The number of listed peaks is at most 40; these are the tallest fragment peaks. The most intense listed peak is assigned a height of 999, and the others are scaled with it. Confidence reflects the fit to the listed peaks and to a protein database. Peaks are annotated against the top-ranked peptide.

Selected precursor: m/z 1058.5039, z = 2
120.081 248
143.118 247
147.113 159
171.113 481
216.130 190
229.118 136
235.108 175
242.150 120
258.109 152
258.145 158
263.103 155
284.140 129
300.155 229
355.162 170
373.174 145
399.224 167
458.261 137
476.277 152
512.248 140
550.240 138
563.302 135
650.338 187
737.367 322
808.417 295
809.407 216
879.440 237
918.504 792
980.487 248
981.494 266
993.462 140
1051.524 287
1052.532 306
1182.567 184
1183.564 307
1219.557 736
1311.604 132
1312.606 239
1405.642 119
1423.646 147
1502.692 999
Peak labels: 550.240 [y5], 993.462 [y9], 1219.557 [y11], 1405.642 [y12], 1502.692 [y13], 171.113 [b2], 258.145 [b3], 373.174 [b4], 355.162 [b4-H2O], 879.440 [b8-H2O], 143.118 [a2]
Likeliest peptide: GLSDLQPWPEQMAIAC(cam)GSR [90%]
Mods: carbamidomethylation on C16
Chemical formula: C90H142N26O29S2
Calculated mass: 2114.9877 Da
Mass error: +2.6 ppm
Cleavages seen: 8 of 18
Protein match: Dolichyl-phosphate beta-glucosyltransferase (Alg5, Q9DB25)
Protein positions: 179-197
Organism: Mus musculus

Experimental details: This sample is of Mus musculus origin. Sample conditions: material: prostate; treatment: untreated; time: 8 weeks. Proteolytic enzyme: trypsin. Acquisition: HCD on Q Exactive.